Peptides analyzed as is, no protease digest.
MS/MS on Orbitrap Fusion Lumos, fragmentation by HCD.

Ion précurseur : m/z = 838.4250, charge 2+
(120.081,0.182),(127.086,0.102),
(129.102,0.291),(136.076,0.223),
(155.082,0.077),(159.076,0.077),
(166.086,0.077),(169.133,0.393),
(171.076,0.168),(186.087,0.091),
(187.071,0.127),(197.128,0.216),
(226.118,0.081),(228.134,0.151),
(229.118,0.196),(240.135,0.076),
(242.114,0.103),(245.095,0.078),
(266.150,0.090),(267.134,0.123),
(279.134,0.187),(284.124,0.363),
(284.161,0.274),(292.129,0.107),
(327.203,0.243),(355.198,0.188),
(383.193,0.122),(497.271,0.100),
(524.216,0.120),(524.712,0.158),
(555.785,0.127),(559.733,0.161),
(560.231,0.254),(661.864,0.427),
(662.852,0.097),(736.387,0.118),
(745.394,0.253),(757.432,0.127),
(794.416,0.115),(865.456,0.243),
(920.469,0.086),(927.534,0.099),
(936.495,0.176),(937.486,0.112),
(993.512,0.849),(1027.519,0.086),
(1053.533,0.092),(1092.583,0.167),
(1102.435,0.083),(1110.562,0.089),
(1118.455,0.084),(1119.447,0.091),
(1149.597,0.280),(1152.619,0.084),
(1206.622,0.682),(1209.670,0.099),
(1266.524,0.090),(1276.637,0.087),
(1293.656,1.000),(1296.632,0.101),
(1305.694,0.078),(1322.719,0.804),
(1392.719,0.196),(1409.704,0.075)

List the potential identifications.
DAPVSGGVGAARSGNLTF
Match probability: 99%

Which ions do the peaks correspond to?
120.081 is immonium F, 159.076 is a2, 166.086 is y1, 169.133 is int PV-CO, 187.071 is b2, 197.128 is int PV, 228.134 is int NL, 266.150 is int PVS-H2O, 267.134 is y2, 284.124 is b3, 284.161 is int PVS, 355.198 is a4, 383.193 is b4, 497.271 is int PVSGGV, 736.387 is y16-H2O^2, 745.394 is y16^2, 794.416 is y7, 865.456 is y8, 936.495 is y9, 993.512 is y10, 1092.583 is y11, 1149.597 is y12, 1206.622 is y13, 1276.637 is y14-NH3, 1293.656 is y14, 1296.632 is b15, 1392.719 is y15, 1409.704 is b16